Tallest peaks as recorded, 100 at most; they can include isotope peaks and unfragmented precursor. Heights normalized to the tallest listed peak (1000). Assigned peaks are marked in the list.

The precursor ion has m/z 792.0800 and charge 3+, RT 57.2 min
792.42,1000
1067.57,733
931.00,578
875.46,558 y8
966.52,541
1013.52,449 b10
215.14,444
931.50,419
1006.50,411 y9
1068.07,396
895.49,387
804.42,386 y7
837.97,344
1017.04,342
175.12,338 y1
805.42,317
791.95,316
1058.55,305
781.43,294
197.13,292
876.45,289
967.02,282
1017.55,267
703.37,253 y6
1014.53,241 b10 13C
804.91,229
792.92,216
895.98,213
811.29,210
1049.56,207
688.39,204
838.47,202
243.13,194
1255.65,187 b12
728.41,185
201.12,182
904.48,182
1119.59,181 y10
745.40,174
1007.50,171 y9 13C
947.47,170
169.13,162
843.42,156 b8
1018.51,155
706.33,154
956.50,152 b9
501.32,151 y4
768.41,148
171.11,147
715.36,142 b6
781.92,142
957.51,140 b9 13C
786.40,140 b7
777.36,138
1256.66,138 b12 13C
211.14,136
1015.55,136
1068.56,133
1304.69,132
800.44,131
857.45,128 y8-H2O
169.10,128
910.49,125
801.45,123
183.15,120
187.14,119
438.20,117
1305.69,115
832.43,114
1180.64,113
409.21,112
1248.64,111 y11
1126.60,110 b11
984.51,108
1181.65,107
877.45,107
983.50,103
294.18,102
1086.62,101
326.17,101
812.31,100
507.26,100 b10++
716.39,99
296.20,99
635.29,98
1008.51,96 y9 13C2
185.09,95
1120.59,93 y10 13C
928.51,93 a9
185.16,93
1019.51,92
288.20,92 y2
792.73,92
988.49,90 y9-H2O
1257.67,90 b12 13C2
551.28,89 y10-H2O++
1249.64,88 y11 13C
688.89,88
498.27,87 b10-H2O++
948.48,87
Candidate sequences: {"MLHAYVAGLGIEIMATSDNVLR": "near certain"}
PTMs: none
Formula: C104H172N28O31S2
Precursor mass error: -0.1 ppm
Intensity explained: 27%
Backbone bonds with an ion: 14 of 21
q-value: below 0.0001
Source protein: Mannose-6-phosphate isomerase (manA, Q0RR92)
Residues the ladder does not order: M1-V6, S17-D18, N19-V20

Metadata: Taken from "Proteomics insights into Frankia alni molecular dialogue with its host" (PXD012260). Species sampled: Frankia alni ACN14a. Experimental condition: strain: ACN14a. Digest: trypsin. The peptides were measured on Q Exactive.